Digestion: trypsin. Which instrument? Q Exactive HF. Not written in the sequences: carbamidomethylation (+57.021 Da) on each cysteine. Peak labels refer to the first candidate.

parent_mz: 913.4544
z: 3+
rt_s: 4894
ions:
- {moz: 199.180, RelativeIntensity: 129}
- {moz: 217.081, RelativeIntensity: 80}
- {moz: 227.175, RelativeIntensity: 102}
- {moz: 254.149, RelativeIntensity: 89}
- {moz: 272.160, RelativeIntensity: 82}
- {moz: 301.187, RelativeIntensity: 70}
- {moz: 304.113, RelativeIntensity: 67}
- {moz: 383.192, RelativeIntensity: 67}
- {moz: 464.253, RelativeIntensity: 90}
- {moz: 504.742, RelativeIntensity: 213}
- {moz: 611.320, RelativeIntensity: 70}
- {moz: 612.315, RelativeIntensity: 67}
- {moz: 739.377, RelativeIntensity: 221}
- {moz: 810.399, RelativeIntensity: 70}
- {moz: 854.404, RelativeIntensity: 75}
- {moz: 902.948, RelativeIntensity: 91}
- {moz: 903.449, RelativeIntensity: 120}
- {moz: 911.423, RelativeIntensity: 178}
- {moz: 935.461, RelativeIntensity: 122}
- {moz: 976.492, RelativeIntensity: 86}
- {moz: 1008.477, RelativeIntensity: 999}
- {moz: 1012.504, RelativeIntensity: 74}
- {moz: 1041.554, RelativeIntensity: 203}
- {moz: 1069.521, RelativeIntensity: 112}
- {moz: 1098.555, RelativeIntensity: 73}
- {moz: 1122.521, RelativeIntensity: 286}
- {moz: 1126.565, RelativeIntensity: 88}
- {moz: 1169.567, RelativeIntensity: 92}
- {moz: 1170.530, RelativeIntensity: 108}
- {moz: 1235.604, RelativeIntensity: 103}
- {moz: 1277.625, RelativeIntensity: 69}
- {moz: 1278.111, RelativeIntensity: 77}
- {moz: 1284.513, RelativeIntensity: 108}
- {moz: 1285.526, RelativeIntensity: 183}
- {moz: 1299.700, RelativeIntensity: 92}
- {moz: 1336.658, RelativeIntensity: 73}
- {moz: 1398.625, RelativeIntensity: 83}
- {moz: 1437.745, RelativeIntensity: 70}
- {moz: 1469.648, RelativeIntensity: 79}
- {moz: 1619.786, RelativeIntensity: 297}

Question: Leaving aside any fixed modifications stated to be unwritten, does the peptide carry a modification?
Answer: Negative.

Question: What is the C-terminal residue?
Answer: Lysine (K).

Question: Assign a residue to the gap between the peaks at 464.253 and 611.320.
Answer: Measured gap 147.067 versus residue mass 147.068: a match to phenylalanine (F).

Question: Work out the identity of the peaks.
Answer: 1008.48 -> y10+; 1619.79 -> y15+; 1122.52 -> y11+; 739.38 -> y7+; 504.74 -> y10++; 911.42 -> y9+; 903.45 -> y17++ 13C; 1069.52 -> y20++; 1235.60 -> y12+; 1169.57 -> y22++; 902.95 -> y17++; 464.25 -> y4+; 254.15 -> b3-H2O+; 976.49 -> y18++; 272.16 -> b3+; 217.08 -> int SE; 854.40 -> y8+; 1336.66 -> y13+; 301.19 -> y3+; 810.40 -> y15++; 611.32 -> y5+; 1277.63 -> y24++; 304.11 -> int SES; 612.32 -> int PWTLN; 383.19 -> b4-H2O+

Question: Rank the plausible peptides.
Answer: ALSESLDAFGKPWTLNPGDGAFYGPK (0.99)

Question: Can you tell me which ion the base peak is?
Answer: At m/z 1008.477: y10+, corresponding to the last 10 residues (PGDGAFYGPK), charge 1+.

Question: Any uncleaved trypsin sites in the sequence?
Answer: None were missed.